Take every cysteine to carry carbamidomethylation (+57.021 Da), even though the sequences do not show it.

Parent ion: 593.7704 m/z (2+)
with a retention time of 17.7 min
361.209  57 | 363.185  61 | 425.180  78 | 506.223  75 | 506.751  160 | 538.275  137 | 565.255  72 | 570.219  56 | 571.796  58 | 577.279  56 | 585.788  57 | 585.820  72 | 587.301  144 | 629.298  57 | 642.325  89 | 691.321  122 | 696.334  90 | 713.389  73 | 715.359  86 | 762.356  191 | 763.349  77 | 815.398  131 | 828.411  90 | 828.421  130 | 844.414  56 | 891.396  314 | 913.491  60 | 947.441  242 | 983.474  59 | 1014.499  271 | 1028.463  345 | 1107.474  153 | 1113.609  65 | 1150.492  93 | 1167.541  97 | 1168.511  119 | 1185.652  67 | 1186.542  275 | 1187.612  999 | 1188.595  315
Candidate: GTHEANDVMGR
Confidence in the match: 99%
Alternatives: none
Modifications: none | Molecular formula: C46H75N17O18S | Explained intensity: 23% | Cleavages seen: 7 of 10 | From protein: 2-amino-3-ketobutyrate coenzyme A ligase (kbl, A0A3M7L751) | Position in protein: 224-234 | Residues whose order the peaks leave open: D7-V8, M9-R11
Identified fragments: 363.185: y3, 577.279: y5, 691.321: y6, 762.356: y7, 891.396: y8, 1028.463: y9, 565.255: y10²⁺, 425.180: b4, 506.223: y9-NH3²⁺

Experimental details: Sample organism: Chryseobacterium nematophagum. Sample details: material: culture supernatant (secreted proteins); time: overnight culture; extract: TCA precipitation. Proteins were proteolysed with trypsin. Source instrument: timsTOF HT.